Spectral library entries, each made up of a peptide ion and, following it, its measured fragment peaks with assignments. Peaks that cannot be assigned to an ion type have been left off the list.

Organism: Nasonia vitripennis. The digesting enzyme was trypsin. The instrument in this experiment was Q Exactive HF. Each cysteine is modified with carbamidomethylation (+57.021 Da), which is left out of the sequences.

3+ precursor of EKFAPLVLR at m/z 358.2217
84.04;5 = imm E-H2O
84.08;21 = imm K-NH3
86.10;100 = imm L/I
102.06;6 = a(1)
120.08;22 = imm F
158.09;5 = y(1)-NH3
175.12;40 = y(1)
183.15;7 = internal-PL-CO
185.16;12 = internal-LV-CO
211.14;4 = internal-PL
213.16;5 = internal-LV
240.13;4 = b(2)-H2O
271.17;7 = y(2)-NH3
288.20;36 = y(2)
299.21;6 = y(5)++
387.27;54 = y(3)
458.24;15 = b(4)-H2O
476.25;8 = b(4)
500.35;18 = y(4)
555.29;5 = b(5)-H2O
Confidence: 99%

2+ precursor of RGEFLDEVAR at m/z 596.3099
84.04;9 = imm E-H2O
86.10;53 = imm L/I
102.06;10 = imm E
112.09;11 = imm R-NH3
120.08;28 = imm F
157.11;13 = y(1)-H2O
158.09;15 = y(1)-NH3
175.12;71 = y(1)
229.13;16 = y(2)-NH3
345.22;23 = y(3)
474.27;60 = y(4)
587.31;9 = p-H2O++
587.80;100 = p-NH3++
718.35;56 = b(6)
847.39;42 = b(7)
946.46;15 = b(8)
1035.51;18 = y(9)
Confidence: 99%

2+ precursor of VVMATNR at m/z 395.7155
72.08;88 = imm V
74.06;4 = imm T
104.05;16 = imm M
171.15;100 = a(2)
175.12;17 = y(1)
199.14;37 = b(2)
373.18;3 = y(3)-NH3
390.21;11 = y(3)
461.25;28 = y(4)
592.29;81 = y(5)
Confidence: 99%

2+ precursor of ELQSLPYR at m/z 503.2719
70.07;6 = imm P
84.04;17 = imm E-H2O
86.10;51 = imm L/I
101.07;46 = imm Q
102.06;7 = a(1)
136.08;7 = imm Y
175.12;24 = y(1)
215.14;59 = a(2)
225.12;23 = b(2)-H2O
242.15;10 = internal-LQ
243.13;10 = b(2)
338.18;7 = y(2)
353.18;18 = b(3)-H2O
373.20;25 = y(6)-H2O++
418.20;17 = y(3)-NH3
435.23;100 = y(3)
440.21;8 = b(4)-H2O
548.32;15 = y(4)
635.35;82 = y(5)
746.38;14 = y(6)-NH3
763.41;40 = y(6)
Confidence: 99%